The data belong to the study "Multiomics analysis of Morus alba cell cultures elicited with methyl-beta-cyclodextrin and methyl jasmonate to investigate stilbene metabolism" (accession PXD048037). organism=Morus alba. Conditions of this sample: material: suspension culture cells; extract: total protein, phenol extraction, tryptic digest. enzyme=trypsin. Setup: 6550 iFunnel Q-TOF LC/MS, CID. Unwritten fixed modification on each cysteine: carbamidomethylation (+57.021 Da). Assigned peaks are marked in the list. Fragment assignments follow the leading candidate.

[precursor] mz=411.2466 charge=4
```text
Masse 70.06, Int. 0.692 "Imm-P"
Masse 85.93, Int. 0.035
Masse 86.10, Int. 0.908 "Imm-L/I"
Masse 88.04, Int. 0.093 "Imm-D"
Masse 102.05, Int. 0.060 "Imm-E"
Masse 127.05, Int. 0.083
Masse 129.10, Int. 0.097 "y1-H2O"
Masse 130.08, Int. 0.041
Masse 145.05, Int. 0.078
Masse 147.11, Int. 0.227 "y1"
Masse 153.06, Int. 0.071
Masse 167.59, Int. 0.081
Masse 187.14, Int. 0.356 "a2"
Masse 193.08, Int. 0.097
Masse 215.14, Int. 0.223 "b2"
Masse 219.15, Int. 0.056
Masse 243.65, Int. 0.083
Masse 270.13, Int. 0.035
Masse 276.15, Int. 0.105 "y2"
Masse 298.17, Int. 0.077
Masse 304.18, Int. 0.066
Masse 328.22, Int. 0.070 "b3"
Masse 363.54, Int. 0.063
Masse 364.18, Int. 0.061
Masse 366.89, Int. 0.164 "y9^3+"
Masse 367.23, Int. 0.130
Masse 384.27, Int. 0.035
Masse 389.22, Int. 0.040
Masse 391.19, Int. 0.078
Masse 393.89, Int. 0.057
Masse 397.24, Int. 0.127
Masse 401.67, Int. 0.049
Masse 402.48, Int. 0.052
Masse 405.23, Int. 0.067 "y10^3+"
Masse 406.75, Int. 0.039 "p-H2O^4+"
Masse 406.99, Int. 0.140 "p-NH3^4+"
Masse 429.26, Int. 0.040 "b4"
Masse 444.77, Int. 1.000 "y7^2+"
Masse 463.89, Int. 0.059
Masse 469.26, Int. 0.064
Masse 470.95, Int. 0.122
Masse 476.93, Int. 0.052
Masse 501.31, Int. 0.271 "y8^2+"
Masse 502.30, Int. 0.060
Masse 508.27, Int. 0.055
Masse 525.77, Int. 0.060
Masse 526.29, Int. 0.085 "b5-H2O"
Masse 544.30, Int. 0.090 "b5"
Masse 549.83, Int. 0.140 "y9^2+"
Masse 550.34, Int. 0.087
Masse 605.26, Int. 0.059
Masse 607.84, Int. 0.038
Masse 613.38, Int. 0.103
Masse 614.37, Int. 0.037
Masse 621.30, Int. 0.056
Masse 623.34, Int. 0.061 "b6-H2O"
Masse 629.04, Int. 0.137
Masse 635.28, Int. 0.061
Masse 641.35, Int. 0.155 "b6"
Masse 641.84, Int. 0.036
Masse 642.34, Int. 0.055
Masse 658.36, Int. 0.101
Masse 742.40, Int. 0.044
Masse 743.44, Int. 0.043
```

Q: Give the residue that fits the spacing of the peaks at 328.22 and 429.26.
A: The spacing comes out at 101.04. That corresponds to threonine (T), residue mass 101.05.

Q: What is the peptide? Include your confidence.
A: TLLTDPIFRPLVEK
How sure: confident, 99%

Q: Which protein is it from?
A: L-ascorbate peroxidase (APX, A0A2P1EDR3), residues 209 to 222.

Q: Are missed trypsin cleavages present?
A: No missed sites.

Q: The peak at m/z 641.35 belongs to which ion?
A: Assignment for m/z 641.35: b6, i.e. the first 6 residues (TLLTDP), charge 1+.

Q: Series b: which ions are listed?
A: b2, b3, b4, b5 and b6.